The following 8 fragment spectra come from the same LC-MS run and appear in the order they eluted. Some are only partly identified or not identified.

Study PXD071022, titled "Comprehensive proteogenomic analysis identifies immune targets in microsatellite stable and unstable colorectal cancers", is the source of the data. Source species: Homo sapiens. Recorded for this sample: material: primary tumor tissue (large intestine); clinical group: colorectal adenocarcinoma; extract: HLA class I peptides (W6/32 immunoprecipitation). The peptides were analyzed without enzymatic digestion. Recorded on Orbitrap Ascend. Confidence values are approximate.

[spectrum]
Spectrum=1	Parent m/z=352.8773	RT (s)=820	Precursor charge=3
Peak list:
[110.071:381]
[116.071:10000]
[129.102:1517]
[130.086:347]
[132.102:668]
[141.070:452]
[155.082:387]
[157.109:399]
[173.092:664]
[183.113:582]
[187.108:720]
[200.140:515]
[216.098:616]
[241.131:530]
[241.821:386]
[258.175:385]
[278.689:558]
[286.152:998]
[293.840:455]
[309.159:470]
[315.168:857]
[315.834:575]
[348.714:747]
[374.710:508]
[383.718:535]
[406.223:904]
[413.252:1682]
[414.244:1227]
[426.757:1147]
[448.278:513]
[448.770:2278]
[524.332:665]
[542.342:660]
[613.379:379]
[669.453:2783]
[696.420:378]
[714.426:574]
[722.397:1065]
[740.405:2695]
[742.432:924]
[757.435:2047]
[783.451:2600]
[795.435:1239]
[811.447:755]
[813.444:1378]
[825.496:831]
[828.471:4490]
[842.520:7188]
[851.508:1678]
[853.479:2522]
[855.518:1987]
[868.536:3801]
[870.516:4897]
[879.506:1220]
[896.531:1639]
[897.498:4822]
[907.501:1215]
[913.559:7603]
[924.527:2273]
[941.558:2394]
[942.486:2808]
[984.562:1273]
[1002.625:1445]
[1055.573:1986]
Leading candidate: REKKTNLAP - fairly confident
Mods: none
Molecular formula: C45H81N15O14
Precursor mass error: +1.3 ppm
Explained intensity: 42%
Fragment ions:
- y1 +P, 116.07
- y2 +A, 187.11
- b2 +RE, 286.15
- b3 +K, 414.24
- b4 +K, 542.34
- b6 +TN, 757.44
- b7 +L, 870.52
- b8 +A, 941.56
- b4-H2O, 524.33
- b6-NH3, 740.41
- b7-H2O^2+, 426.76
- b8-NH3, 924.53
- a7, 842.52
- a8, 913.56

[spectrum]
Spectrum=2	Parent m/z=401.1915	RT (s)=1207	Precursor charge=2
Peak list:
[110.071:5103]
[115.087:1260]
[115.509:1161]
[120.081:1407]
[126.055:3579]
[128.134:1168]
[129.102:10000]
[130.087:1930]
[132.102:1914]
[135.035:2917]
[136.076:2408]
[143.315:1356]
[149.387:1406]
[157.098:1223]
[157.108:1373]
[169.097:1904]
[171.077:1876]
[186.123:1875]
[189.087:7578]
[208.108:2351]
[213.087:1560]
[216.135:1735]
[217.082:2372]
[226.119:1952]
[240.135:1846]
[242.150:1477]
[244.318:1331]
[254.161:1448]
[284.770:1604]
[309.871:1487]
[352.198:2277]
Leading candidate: no confident match

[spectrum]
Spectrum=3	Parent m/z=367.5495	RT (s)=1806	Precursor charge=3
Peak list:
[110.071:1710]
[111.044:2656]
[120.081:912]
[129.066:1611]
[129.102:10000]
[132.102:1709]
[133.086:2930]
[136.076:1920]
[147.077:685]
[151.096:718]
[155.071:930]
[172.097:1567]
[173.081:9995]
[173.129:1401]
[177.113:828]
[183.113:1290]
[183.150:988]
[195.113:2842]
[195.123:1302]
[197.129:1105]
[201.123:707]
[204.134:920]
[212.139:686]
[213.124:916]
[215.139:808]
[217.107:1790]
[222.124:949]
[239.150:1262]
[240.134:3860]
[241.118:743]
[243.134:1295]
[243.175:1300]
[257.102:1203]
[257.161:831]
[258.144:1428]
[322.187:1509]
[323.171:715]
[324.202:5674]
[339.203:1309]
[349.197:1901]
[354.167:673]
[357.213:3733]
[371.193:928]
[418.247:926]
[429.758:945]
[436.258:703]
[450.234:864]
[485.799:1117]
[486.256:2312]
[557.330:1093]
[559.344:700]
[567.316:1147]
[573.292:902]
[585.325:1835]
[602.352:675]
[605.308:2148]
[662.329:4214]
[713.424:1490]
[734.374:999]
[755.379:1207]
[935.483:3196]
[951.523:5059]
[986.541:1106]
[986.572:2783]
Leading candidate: KEVEVKQQL - confident
Mods: none
Molecular formula: C48H85N13O16
Precursor mass error: +2.7 ppm
Explained intensity: 24%
Fragment ions:
- y1 +L, 132.10
- b2 +KE, 258.14
- b3 +V, 357.21
- b4 +E, 486.26
- b5 +V, 585.33
- b6 +K, 713.42
- y2-NH3, 243.13
- y3-NH3, 371.19
- b2-H2O, 240.13
- b2-NH3, 241.12
- b3-H2O, 339.20
- b5-H2O, 567.32
- b8-H2O, 951.52
- a5, 557.33

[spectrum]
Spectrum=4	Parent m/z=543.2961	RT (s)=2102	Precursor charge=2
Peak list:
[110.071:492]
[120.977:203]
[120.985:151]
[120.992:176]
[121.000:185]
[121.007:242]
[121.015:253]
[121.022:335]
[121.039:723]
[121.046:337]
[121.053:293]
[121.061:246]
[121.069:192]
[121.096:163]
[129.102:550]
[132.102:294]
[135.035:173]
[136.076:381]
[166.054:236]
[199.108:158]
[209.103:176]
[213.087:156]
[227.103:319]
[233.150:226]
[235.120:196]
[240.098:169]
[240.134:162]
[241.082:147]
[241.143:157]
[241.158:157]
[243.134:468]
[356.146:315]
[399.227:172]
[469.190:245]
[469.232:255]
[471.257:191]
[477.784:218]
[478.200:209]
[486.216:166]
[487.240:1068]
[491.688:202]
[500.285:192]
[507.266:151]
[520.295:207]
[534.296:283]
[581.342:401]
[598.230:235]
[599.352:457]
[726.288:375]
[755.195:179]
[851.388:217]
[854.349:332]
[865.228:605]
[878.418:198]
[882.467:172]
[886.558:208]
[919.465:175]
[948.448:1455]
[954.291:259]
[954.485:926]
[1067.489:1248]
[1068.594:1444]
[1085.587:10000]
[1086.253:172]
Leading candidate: KENKVPEEL - tentative; KDVKQPEEL - doubtful
Another sequence also explains some of the peaks.
Fragment ions, assuming the first:
- y1 +L, 132.10
- y4 +PEE, 487.24
- b4, 500.29
- b5 +V, 599.35
- b8 +PEE, 954.49
- y2-H2O, 243.13
- y4-H2O, 469.23
- b2-H2O, 240.13
- b5-H2O, 581.34
- p-H2O^2+, 534.30
- p, 1085.59

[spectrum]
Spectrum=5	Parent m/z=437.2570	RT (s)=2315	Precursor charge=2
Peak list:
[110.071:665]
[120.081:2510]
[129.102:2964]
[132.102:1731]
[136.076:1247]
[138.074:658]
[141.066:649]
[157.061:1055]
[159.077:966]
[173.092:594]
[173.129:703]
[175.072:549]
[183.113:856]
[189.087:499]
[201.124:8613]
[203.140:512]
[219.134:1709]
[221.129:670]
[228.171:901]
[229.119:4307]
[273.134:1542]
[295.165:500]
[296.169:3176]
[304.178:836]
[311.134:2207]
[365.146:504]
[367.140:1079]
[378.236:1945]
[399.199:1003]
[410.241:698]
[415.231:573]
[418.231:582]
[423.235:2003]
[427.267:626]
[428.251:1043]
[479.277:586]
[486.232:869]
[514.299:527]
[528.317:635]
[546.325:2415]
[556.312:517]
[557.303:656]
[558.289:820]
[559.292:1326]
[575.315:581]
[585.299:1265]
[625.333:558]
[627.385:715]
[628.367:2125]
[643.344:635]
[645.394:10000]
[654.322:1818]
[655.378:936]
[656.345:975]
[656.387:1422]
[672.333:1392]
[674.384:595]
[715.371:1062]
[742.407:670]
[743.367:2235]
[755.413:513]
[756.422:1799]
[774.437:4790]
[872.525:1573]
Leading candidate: VEVKAQSL - confident
Mods: none
Molecular formula: C38H68N10O13
Precursor mass error: +3.1 ppm
Explained intensity: 47%
Fragment ions:
- y1 +L, 132.10
- y2 +S, 219.13
- y4 +AQ, 418.23
- y5 +K, 546.33
- y6 +V, 645.39
- y7 +E, 774.44
- b2 +VE, 229.12
- b6, 655.38
- b7 +S, 742.41
- y5-H2O, 528.32
- y6-H2O, 627.39
- y6-NH3, 628.37
- y7-H2O, 756.42
- a2, 201.12
- p-H2O^2+, 428.25
- internal-VK, 228.17
- internal-KAQS, 415.23
- internal-VKAQ, 427.27

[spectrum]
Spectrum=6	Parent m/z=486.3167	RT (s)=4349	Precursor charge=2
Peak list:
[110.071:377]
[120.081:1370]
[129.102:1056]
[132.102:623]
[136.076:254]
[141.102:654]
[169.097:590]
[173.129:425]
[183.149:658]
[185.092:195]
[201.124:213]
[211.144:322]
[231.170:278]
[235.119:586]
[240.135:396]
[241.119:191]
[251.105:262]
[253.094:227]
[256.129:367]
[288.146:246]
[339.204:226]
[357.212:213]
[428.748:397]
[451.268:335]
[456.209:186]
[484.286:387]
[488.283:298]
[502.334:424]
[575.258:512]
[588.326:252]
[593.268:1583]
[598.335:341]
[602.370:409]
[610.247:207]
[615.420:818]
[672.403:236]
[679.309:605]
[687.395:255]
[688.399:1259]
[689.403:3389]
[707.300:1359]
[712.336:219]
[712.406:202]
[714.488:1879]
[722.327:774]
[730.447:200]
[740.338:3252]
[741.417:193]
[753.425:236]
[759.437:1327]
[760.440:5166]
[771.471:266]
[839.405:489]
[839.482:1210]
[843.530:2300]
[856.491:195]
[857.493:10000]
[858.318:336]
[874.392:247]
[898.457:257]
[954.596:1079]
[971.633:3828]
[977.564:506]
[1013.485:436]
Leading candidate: unassigned

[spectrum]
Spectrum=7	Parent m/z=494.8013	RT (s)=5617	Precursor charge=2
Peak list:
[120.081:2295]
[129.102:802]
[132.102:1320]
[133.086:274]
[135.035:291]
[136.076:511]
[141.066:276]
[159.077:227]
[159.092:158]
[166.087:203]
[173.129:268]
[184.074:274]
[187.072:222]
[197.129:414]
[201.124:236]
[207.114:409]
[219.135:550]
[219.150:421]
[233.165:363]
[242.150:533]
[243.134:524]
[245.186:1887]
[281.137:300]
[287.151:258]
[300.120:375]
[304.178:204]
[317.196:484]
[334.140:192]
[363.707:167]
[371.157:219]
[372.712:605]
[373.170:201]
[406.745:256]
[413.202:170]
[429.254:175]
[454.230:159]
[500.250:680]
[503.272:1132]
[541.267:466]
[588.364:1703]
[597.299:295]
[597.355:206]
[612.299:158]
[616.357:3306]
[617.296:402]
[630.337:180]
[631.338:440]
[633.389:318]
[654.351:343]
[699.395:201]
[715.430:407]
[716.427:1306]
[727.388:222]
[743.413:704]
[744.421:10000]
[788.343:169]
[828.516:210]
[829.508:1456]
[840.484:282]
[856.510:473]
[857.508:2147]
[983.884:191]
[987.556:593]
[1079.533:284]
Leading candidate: FRAGALQLL - fairly confident
Mods: none
Molecular formula: C46H77N13O11
Precursor mass error: +1.5 ppm
Explained intensity: 63%
Fragment ions:
- y1 +L, 132.10
- y2 +L, 245.19
- b2 +FR, 304.18
- b5 +AGA, 503.27
- b6 +L, 616.36
- b7 +Q, 744.42
- b7^2+, 372.71
- b8 +L, 857.51
- b8^2+, 429.25
- y6-NH3, 597.36
- b2-NH3, 287.15
- b5-H2O^2+, 243.13
- b7-NH3, 727.39
- b7-H2O^2+, 363.71
- a6, 588.36
- a8, 829.51
- internal-LQ, 242.15
- F immonium, 120.08

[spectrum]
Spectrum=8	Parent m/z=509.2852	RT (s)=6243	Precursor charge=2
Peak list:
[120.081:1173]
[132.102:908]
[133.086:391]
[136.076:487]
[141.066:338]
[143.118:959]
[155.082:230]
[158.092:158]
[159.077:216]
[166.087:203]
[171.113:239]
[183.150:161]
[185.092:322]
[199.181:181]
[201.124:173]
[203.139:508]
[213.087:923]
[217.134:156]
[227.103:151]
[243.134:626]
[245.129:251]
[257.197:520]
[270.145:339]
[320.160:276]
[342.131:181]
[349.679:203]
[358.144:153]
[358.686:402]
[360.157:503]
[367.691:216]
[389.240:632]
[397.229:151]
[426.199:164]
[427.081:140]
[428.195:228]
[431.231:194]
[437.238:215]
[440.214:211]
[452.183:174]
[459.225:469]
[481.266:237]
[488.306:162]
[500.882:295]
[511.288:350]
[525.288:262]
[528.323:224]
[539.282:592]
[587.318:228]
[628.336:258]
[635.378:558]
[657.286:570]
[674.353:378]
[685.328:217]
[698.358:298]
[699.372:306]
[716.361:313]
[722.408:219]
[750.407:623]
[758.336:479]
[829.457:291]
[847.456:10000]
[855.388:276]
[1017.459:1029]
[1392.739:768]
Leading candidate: GLPDFVKEL - confident
Mods: none
Molecular formula: C48H76N10O14
Precursor mass error: +1.6 ppm
Explained intensity: 56%
Fragment ions:
- y1 +L, 132.10
- y3 +KE, 389.24
- y4 +V, 488.31
- y5 +F, 635.38
- y6 +D, 750.41
- y7 +P, 847.46
- b2 +GL, 171.11
- y2-H2O, 243.13
- a2, 143.12
- internal-PD-CO, 185.09
- internal-PD, 213.09
- internal-PDF, 360.16
- internal-PDFV, 459.23
- internal-PDFVK, 587.32
- internal-PDFVKE, 716.36
- F immonium, 120.08